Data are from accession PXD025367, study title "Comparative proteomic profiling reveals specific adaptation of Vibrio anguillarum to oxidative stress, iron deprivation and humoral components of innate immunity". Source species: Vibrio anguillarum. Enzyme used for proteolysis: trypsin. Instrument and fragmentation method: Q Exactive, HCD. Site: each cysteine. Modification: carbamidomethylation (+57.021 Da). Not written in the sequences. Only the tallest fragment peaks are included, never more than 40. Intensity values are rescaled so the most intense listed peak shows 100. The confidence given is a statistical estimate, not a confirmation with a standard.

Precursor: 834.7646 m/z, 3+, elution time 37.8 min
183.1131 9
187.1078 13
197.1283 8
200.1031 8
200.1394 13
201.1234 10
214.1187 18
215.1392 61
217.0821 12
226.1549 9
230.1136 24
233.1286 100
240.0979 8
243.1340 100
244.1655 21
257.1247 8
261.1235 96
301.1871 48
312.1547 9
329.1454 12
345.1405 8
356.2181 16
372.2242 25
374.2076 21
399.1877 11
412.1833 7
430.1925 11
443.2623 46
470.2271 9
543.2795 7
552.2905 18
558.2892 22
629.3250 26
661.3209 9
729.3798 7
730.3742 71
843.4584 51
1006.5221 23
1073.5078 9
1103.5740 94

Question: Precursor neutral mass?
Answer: That works out to 2501.272 Da: (m/z − 1.00728) × 3.

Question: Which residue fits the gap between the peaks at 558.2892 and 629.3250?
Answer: gap=71.0358; residue=alanine (A); residue mass=71.0371

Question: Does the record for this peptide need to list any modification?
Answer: No, none to report.

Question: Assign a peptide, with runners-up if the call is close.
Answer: IELSSAQQTDVNLPYITADAAGPK
Probability: 99%

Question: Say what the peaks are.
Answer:
* 183.11 = int LS-H2O
* 200.10 = int AQ
* 201.12 = int LS
* 214.12 = int VN
* 215.14 = a2
* 217.08 = int TD
* 226.15 = y2-H2O
* 230.11 = int QT
* 233.13 = int PY-CO
* 243.13 = b2
* 244.17 = y2
* 257.12 = int QQ
* 261.12 = int PY
* 301.19 = y3
* 329.15 = int DVN
* 345.14 = int QTD
* 356.22 = b3
* 372.22 = y4
* 374.21 = int LPY
* 430.19 = int TDVN
* 443.26 = y5
* 543.28 = y11-H2O++
* 552.29 = y11++
* 558.29 = y6
* 629.33 = y7
* 661.32 = int PYITAD
* 729.38 = b7
* 730.37 = y8
* 843.46 = y9
* 1006.52 = y10
* 1073.51 = b10
* 1103.57 = y11

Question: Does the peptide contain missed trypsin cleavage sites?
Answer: None were missed.